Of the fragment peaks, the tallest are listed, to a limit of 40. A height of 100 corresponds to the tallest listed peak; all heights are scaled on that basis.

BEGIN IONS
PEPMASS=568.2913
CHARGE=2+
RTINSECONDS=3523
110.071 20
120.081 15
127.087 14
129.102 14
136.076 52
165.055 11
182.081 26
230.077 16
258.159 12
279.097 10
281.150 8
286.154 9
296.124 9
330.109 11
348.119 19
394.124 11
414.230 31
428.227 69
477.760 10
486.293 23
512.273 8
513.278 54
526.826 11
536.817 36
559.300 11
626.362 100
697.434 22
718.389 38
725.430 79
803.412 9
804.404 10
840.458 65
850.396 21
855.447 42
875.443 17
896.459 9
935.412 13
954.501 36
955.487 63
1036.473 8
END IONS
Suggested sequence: RQIDLVDNY
Match confidence: 99%
Formula: C49H78N14O17
Calculated monoisotopic mass: 1134.5669 Da
Mass error: +1.0 ppm
Explained intensity: 46%
Bond coverage: 5 of 8
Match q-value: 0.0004
Source protein: E3 ubiquitin-protein ligase TRIM33 (TRIM33, Q9UPN9)
Protein positions: 189-197
Organism: Homo sapiens
Measured neutral mass: 1134.568 Da
Order taken from the database: R1-D4
Interpreted peaks: 136.076 -> immonium Y; 182.081 -> y1; 230.077 -> int. DN; 279.097 -> y2-NH3; 296.124 -> y2; 394.124 -> y3-NH3; 513.278 -> b4; 626.362 -> b5; 697.434 -> a6; 725.430 -> b6; 840.458 -> b7; 954.501 -> b8

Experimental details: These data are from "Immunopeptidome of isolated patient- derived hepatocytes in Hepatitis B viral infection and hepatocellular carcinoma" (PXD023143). The sample was taken from Homo sapiens. Recorded for this sample: extract: HLA-I bound peptides (immunoprecipitation). The peptides were analyzed without enzymatic digestion. Setup: Orbitrap Fusion Lumos, HCD.